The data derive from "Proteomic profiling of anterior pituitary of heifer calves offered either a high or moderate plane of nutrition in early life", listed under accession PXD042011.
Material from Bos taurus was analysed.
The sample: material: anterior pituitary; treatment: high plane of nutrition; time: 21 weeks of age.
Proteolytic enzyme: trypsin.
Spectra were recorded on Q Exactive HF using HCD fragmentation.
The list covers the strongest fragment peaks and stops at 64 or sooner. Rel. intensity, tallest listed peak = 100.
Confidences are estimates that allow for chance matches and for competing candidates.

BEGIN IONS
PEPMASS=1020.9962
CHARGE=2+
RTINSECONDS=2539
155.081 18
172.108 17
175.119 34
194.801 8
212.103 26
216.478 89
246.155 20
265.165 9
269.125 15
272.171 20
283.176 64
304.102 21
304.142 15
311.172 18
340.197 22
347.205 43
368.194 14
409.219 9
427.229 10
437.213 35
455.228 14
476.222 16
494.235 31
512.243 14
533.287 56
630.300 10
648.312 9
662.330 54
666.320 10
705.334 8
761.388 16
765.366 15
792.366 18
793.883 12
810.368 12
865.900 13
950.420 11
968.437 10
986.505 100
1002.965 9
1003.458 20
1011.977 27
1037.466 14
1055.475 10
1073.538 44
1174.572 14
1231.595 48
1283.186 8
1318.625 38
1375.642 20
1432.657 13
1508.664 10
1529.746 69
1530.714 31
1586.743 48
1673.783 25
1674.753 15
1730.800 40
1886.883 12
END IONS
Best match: GPGVGSGPGGSGTSPQVEWTAR 90%
Modifications: none
Formula: C86H133N27O31
Mass error: +5.8 ppm
Source protein: Myosin heavy chain 14 (MYH14, A0AAA9S4Q7)
Location: 119-140
Species: Bos taurus
Neutral mass: 2039.978 Da
Order not fixed by the main ion series: G1-P2, P15-Q16
Ions assigned: 986.51 (y8) | 1529.75 (y15) | 283.18 (a4) | 533.29 (y4) | 662.33 (y5) | 1231.60 (y11) | 1586.74 (y16) | 1073.54 (y9) | 347.21 (y3) | 1730.80 (y18) | 1318.63 (y12) | 437.21 (b6-H2O) | 175.12 (y1) | 494.24 (b7-H2O) | 1011.98 (precursor-H2O²⁺) | 212.10 (b3) | 1673.78 (y17) | 340.20 (a5) | 246.16 (y2) | 1375.64 (y13) | 155.08 (b2) | 311.17 (b4) | 792.37 (b11-H2O) | 761.39 (y6) | 765.37 (y15²⁺) | 269.13 (internal GPGG) | 455.23 (b6) | 368.19 (b5) | 1037.47 (b14-H2O) | 512.24 (b7) | 1174.57 (y10) | 1432.66 (y14) | 865.90 (y18²⁺) | 810.37 (b11) | 793.88 (y16²⁺) | 1886.88 (y20) | 950.42 (b13-H2O) | 1055.48 (b14) | 666.32 (b9) | 968.44 (b13) | 427.23 (a6) | 648.31 (b9-H2O) | 705.33 (b10-H2O)